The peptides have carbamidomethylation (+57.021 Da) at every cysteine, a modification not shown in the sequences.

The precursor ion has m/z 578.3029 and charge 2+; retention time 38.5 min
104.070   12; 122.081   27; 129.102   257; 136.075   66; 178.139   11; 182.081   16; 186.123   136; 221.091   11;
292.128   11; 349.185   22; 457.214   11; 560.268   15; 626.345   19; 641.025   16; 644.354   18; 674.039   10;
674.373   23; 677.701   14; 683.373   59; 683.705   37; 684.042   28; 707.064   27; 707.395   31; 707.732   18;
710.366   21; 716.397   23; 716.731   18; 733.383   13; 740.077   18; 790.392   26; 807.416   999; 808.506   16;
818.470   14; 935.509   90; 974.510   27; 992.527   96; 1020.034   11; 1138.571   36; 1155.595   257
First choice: YGKPMRIQY
Assignment confidence: 99%
Chemical formula: C53H82N14O13S
Precursor mass error: +0.5 ppm
Matched intensity: 70%
Backbone bonds with an ion: 6 of 8
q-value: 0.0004
Observed mass: 1154.591 Da
Order not shown by the fragments: M5-R6, I7-Q8
Ions assigned: 136.075 = Imm-Y | 182.081 = y1+ | 186.123 = int. GK | 221.091 = b2+ | 292.128 = y2-H2O+ | 349.185 = b3+ | 626.345 = int. PMRIQ | 710.366 = y5+ | 733.383 = b6+ | 790.392 = y6-NH3+ | 807.416 = y6+ | 935.509 = y7+ | 992.527 = y8+ | 1155.595 = prec+

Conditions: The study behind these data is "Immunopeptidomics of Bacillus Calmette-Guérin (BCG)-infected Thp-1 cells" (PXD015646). The sample: organism: Homo sapiens infected with Mycobacterium bovis BCG; strain: THP-1; material: macrophage-like cells (PMA-differentiated); treatment: infection with BCG-GFP; extract: HLA class I-bound peptides (W6/32 immunoprecipitation); fraction: pooled odd HPLC fractions. Take into account that no protease digestion was applied to these peptides. Run on Orbitrap Fusion Lumos.